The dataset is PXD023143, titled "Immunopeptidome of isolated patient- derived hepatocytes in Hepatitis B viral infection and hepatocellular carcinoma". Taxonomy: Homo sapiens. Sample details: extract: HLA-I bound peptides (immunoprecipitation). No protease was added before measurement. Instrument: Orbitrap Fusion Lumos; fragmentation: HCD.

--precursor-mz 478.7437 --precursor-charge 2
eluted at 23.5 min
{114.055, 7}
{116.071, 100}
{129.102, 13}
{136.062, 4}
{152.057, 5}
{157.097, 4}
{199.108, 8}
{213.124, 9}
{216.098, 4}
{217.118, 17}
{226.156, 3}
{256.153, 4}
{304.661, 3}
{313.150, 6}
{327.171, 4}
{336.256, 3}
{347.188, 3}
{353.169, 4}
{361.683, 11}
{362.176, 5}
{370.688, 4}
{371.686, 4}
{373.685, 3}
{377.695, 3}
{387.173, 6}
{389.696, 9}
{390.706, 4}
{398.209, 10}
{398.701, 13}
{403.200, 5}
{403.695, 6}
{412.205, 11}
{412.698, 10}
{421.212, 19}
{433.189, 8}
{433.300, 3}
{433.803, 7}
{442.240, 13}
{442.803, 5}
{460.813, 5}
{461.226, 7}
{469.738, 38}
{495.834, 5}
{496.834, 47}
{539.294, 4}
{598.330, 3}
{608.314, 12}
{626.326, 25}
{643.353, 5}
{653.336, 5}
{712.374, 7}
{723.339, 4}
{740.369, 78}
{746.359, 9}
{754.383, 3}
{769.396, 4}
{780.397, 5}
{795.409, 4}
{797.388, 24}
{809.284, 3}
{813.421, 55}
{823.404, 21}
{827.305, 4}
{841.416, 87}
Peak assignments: 116.071 y1, 217.118 y2, 442.240 b4, 539.294 b5, 626.326 b6, 740.369 b7, 370.688 b7++, 841.416 b8, 421.212 b8++, 199.108 y2-H2O, 313.150 y3-H2O, 754.383 y7-H2O, 377.695 y7-H2O++, 608.314 b6-H2O, 304.661 b6-H2O++, 723.339 b7-NH3, 361.683 b7-H2O++, 362.176 b7-NH3++, 823.404 b8-H2O, 412.205 b8-H2O++, 412.698 b8-NH3++, 157.097 a2, 598.330 a6, 712.374 a7, 813.421 a8, 469.738 precursor-H2O++, 216.098 int(NT), 653.336 int(PRTPSN)
Assignment: SPRTPSNTP 99%
PTMs: none; Chemical formula: C39H65N13O15; Theoretical neutral mass: 955.4723 Da; Precursor error: +0.6 ppm; Explained intensity: 68%; Bonds covered: 5 of 8; Order not shown by the fragments: S1-T4